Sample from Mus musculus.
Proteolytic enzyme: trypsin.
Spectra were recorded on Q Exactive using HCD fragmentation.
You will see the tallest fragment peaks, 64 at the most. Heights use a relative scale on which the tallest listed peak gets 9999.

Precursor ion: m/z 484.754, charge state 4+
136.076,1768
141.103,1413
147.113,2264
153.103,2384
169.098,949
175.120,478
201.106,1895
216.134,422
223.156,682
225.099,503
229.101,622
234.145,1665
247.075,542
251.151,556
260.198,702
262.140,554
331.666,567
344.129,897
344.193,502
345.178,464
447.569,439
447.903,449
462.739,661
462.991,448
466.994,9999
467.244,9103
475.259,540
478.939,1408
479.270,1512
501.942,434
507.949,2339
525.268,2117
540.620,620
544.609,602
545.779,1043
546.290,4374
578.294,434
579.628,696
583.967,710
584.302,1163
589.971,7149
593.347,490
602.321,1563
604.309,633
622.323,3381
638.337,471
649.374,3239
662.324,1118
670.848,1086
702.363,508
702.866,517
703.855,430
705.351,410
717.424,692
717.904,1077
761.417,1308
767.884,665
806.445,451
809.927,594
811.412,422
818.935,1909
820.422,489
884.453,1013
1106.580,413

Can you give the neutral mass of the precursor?
The calculation (m/z − 1.00728) × 4 returns 1934.987 Da.

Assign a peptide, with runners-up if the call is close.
{"APMDSHGLRPVLHYQSK": 0.99}

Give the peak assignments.
147.11: y1; 234.15: y2; 525.27: y4; 662.32: y5; 331.67: y5 2+; 649.37: y11 2+; 717.90: y12 2+; 478.94: y12 3+; 761.42: y13 2+; 507.95: y13 3+; 818.94: y14 2+; 546.29: y14 3+; 884.45: y15 2+; 589.97: y15 3+; 622.32: y16 3+; 466.99: y16 4+; 169.10: b2; 216.13: y2-H2O; 344.19: y3-H2O; 345.18: y3-NH3; 809.93: y14-H2O 2+; 141.10: a2; 201.11: int(PM-CO); 223.16: int(LH-CO); 225.10: int(SH); 229.10: int(PM); 247.08: int(MD); 251.15: int(LH); 344.13: int(PMD); 136.08: imm Y; 467.24: y16 4+ isotope; 479.27: y12 3+ isotope